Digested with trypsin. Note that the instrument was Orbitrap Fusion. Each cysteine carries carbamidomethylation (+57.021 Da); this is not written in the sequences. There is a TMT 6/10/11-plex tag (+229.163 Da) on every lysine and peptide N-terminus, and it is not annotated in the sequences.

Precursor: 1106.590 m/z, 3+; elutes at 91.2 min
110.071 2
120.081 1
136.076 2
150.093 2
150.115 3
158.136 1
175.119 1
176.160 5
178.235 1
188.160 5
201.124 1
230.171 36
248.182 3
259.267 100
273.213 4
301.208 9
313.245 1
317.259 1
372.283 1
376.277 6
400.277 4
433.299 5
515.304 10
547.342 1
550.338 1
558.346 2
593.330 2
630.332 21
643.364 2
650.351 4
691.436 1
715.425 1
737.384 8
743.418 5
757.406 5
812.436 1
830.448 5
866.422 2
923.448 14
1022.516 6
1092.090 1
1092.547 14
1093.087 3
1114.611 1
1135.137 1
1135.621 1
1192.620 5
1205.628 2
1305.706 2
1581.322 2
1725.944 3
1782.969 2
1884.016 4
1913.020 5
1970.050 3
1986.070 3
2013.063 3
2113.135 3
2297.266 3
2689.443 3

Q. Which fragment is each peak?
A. 230.171 -> whole tag | 630.332 -> b4 | 1092.547 -> b8 | 923.448 -> y7 | 515.304 -> b3 | 301.208 -> b1 | 737.384 -> y5 | 376.277 -> y1 | 1022.516 -> y8 | 433.299 -> y2 | 1192.620 -> y10 | 830.448 -> b6 | 743.418 -> b5 | 273.213 -> a1 | 400.277 -> b2 | 650.351 -> y4 | 2013.063 -> b14 | 1725.944 -> b11 | 2113.135 -> y16 | 1782.969 -> b12 | 136.076 -> immonium Y | 866.422 -> y6 | 593.330 -> y3 | 1205.628 -> b9 | 1305.706 -> y11 | 372.283 -> a2 | 120.081 -> immonium F | 691.436 -> int. IYKG | 812.436 -> b6-H2O | 1092.090 -> b16++ | 201.124 -> int. LS | 715.425 -> a5

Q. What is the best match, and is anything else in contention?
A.
1) AVDDLSFDIYKGETLGLVGESGCGK (almost certain)

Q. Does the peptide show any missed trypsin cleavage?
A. The peptide has 1, after K11.

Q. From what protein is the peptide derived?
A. Oligopeptide transport ATP-binding protein OppF (oppF, P24137), residues 24 to 48.